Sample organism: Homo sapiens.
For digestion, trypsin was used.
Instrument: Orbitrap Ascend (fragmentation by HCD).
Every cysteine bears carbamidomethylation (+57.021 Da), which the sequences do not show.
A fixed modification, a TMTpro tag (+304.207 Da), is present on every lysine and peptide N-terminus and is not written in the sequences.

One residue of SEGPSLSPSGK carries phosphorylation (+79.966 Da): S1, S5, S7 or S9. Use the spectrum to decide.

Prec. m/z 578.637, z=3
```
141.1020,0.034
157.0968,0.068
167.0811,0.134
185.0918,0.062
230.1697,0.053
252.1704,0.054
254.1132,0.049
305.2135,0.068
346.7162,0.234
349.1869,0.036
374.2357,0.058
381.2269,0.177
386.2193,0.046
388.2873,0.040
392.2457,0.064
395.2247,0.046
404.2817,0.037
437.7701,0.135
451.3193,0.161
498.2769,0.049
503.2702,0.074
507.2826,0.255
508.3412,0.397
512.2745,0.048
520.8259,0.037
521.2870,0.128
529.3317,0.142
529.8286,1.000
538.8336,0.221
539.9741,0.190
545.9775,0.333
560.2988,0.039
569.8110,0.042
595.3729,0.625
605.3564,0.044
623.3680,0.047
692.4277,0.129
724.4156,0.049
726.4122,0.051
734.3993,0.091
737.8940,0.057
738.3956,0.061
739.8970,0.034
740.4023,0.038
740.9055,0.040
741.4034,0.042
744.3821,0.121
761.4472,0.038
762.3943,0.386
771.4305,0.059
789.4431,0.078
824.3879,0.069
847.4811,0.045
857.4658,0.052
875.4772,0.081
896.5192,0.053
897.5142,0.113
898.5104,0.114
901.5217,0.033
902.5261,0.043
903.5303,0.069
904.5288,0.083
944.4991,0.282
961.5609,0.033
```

The site is S7: SEGPSLS[Phospho]PSGK. The evidence from b(5) at 762.3943 and b(6) at 875.4772 fits S7 and not S5. Fits S7, not S9: y(4)^2+ at 346.7162, y(3) at 595.3729 and y(4) at 692.4277. When tested against b(2) at 521.2870, b(5) at 762.3943 and b(6) at 875.4772, the placement at S7 holds and the placement at S1 does not.

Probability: 0.99
Interpreted peaks: {"157.10": "int. PS-CO", "167.08": "int. PS-H2O", "185.09": "int. PS", "305.21": "tag ion", "346.72": "y(4)^2+", "381.23": "y(5)-H3PO4^2+", "392.25": "b(1)", "437.77": "y(6)-H3PO4^2+", "451.32": "y(1)", "508.34": "y(2)", "521.29": "b(2)", "545.98": "p-H3PO4^3+", "560.30": "b(3)-H2O", "595.37": "y(3)", "692.43": "y(4)", "734.40": "a(5)", "744.38": "b(5)-H2O", "761.45": "y(5)-H3PO4", "762.39": "b(5)", "847.48": "a(6)", "857.47": "b(6)-H2O", "875.48": "b(6)", "944.50": "b(7)-H3PO4", "961.56": "y(7)-H3PO4"}